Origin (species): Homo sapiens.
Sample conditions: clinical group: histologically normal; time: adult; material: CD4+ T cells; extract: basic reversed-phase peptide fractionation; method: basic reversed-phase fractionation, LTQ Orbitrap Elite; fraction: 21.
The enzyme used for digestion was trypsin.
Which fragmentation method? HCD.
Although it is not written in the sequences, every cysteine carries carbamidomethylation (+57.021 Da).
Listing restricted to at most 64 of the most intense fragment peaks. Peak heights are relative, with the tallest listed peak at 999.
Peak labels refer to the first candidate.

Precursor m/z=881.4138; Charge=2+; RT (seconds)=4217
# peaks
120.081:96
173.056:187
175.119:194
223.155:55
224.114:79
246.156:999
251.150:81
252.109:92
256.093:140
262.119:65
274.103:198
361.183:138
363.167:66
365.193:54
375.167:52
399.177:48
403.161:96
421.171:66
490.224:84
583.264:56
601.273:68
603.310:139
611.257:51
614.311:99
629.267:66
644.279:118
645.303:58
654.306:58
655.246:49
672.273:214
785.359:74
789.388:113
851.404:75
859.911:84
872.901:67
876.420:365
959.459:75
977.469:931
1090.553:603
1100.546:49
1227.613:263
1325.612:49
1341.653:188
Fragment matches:
175.12  y1
246.16  y2
361.18  y3
490.22  y4
603.31  y5
789.39  y6
876.42  y7
977.47  y8
1090.55  y9
1227.61  y10
614.31  y10²⁺
1341.65  y11
173.06  b1
274.10  b2
421.17  b3
672.27  b5
785.36  b6
959.46  y8-H2O
256.09  b2-H2O
403.16  b3-H2O
655.25  b5-NH3
644.28  a5
872.90  parent-NH3²⁺
223.16  int. HL-CO
224.11  int. NH-CO
251.15  int. HL
252.11  int. NH
262.12  int. FN
363.17  int. TFN
365.19  int. NHL
375.17  int. TSW
399.18  int. FNH
120.08  imm. F
Candidates:
1. (carb)-ETFNHLTSWLEDAR - 99%
Calculated monoisotopic mass: 1760.8118 Da; Precursor error: +0.7 ppm; Cleavages seen: 13 of 13; Source protein: Ras-related protein Rab-2B (RAB2B, Q8WUD1); Neutral mass: 1760.813 Da; Residues the ladder does not order: none